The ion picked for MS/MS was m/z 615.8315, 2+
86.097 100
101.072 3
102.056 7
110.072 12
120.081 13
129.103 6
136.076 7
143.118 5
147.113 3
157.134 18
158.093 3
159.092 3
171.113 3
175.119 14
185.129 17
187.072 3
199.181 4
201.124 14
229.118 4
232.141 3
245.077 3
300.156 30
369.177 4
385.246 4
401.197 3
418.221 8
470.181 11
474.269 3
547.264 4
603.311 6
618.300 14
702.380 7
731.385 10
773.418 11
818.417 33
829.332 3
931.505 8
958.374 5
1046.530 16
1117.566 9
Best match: IADISLAEWGR (99%)
Molecular formula: C55H87N15O17
Precursor mass error: +6.5 ppm
Cleavages seen: 10 of 10
Neutral mass: 1229.648 Da
Stretches of unproven order: none
Ion assignments: 86.097 (L/I immonium) | 818.417 (y7+) | 300.156 (b3+) | 157.134 (a2+) | 185.129 (b2+) | 1046.530 (y9+) | 201.124 (internal-IS) | 175.119 (y1+) | 618.300 (y5+) | 731.385 (y6+) | 1117.566 (y10+) | 418.221 (y3+) | 931.505 (y8+) | 102.056 (E immonium) | 547.264 (y4+) | 229.118 (internal-DI) | 385.246 (internal-ISLA) | 401.197 (y3-NH3+) | 158.093 (y1-NH3+) | 159.092 (W immonium) | 232.141 (y2+) | 187.072 (internal-AD)
Likely interfering peptide: HSMNPFDEIAVEEAVR, charge 3, m/z 615.30; its peaks: 470.181 (b4+) | 474.269 (y4+) | 603.311 (y5+) | 702.380 (y6+) | 773.418 (y7+) | 829.332 (b7+) | 958.374 (b8+)

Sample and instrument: Digestion enzyme: trypsin. MS instrument: Q Exactive HF.